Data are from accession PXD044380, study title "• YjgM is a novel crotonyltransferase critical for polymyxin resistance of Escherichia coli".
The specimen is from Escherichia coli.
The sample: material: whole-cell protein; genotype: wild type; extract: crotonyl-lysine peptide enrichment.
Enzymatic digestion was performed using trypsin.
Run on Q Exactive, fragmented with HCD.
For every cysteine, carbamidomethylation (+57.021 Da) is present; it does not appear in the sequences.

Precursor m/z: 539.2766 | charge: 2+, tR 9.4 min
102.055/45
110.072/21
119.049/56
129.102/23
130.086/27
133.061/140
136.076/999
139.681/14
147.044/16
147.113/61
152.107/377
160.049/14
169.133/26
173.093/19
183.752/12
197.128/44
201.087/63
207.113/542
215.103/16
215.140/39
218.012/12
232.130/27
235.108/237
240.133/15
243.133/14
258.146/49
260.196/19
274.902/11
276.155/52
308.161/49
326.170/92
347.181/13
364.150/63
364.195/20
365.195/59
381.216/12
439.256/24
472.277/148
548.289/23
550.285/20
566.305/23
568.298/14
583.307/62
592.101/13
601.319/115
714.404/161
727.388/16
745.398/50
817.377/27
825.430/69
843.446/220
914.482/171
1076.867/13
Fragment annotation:
- 147.113: y1+
- 276.155: y2+
- 472.277: y3+
- 601.319: y4+
- 714.404: y5+
- 843.446: y6+
- 914.482: y7+
- 235.108: b2+
- 364.150: b3+
- 129.102: y1-H2O+
- 130.086: y1-NH3+
- 258.146: y2-H2O+
- 583.307: y4-H2O+
- 825.430: y6-H2O+
- 207.113: a2+
- 173.093: internal-AE-CO
- 201.087: internal-AE
- 215.140: internal-EL-CO
- 243.133: internal-EL
- 308.161: internal-EK(+68.03)-H2O
- 326.170: internal-EK(+68.03)
- 439.256: internal-LEK(+68.03)
- 568.298: internal-ELEK(+68.03)
- 102.055: imm E
- 136.076: imm Y
Match: YAELEK(+68.03)EK - 99%
Formula: C49H76N10O17; Matched intensity: 75%; Bond coverage: 7 of 7; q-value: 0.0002; Protein: Uncharacterized protein YibL (yibL, P0ADL0); Residues: 35-42; Precursor neutral mass: 1076.539 Da; Stretches of unproven order: none